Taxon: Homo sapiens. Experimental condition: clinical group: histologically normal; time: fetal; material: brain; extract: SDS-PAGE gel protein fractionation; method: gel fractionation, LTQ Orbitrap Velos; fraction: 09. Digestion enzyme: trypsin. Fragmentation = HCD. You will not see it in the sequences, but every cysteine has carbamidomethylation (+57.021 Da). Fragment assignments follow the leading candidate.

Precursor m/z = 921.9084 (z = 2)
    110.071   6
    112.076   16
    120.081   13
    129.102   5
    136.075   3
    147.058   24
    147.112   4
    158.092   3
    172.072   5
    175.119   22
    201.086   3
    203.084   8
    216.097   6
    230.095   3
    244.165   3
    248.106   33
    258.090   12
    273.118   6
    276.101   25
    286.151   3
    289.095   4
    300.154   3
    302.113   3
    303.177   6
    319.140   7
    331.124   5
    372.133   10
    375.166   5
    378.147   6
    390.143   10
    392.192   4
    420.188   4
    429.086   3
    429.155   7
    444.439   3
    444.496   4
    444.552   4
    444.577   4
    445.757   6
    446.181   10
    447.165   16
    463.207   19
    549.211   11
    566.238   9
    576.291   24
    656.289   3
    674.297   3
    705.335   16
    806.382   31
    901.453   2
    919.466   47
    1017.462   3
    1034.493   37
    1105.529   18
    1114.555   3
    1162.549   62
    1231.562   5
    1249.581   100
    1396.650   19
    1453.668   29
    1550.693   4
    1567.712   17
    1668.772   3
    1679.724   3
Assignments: 175.119: y1 +R | 303.177: y2 +Q | 463.207: y3 +C | 576.291: y4 +I | 705.335: y5 +E | 806.382: y6 +T | 919.466: y7 +L | 1034.493: y8 +D | 1105.529: y9 +A | 1162.549: y10 +G | 1249.581: y11 +S | 1396.650: y12 +F | 1453.668: y13 +G | 1567.712: y14 +N | 1668.772: y15 +T | 276.101: b2 +[Carbamyl]-MT | 390.143: b3 +N | 447.165: b4 +G | 158.092: y1-NH3 | 286.151: y2-NH3 | 446.181: y3-NH3 | 901.453: y7-H2O | 1017.462: y8-NH3 | 1231.562: y11-H2O | 1550.693: y14-NH3 | 258.090: b2-H2O | 372.133: b3-H2O | 429.155: b4-H2O | 147.058: a1 | 248.106: a2 | 172.072: int NG | 216.097: int TN | 273.118: int TNG | 289.095: int CQ | 300.154: int ADL | 319.140: int NGF | 331.124: int SGAD | 420.188: int TNGF | 120.081: immonium F
Leading candidate: [Carbamyl]-MTNGFSGADLTEICQR [0.99]
Modifications: carbamylation on the N-terminus | Elemental formula: C74H119N23O28S2 | Calculated monoisotopic mass: 1841.8036 Da | Intensity explained: 84% | Protein: Transitional endoplasmic reticulum ATPase (VCP, P55072) | Precursor neutral mass: 1841.802 Da | Order not fixed by the main ion series: none